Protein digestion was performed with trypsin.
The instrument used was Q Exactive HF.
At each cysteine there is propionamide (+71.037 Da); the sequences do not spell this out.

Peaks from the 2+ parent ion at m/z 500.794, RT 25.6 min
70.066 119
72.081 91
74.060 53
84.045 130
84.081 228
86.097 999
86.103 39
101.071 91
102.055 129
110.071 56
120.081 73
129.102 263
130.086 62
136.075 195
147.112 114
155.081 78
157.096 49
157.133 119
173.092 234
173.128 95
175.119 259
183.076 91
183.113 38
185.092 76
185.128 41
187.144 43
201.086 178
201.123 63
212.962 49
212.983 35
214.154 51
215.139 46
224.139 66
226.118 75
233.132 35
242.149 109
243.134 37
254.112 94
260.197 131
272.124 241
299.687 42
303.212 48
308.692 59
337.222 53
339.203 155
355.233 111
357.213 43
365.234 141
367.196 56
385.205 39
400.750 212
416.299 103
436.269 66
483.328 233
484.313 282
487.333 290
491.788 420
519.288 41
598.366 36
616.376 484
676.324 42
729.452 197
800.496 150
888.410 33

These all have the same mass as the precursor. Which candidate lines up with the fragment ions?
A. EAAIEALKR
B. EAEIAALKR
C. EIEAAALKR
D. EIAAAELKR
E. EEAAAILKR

EAAIEALKR, candidate A. Matched ions (b and y): 13 for A, 8 for B, 6 for C, 8 for D and 4 for E.

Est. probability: 99%
Peak identities:
- 86.097: imm(L/I)
- 616.376: y5
- 491.788: precursor-H2O 2+
- 487.333: y4
- 175.119: y1
- 272.124: b3
- 173.092: a2
- 84.081: imm(K-NH3)
- 400.750: y7 2+
- 201.086: b2
- 800.496: y7
- 365.234: y6 2+
- 84.045: imm(E-H2O)
- 102.055: a1
- 157.133: internal-AI-CO
- 416.299: y3
- 254.112: b3-H2O
- 183.076: b2-H2O
- 436.269: y8 2+
- 308.692: y5 2+
- 367.196: b4-H2O
- 303.212: y2
- 215.139: internal-IE-CO
- 357.213: a4
- 299.687: y5-H2O 2+
- 185.128: internal-AI
- 385.205: b4
- 243.134: internal-IE
- 598.366: y5-H2O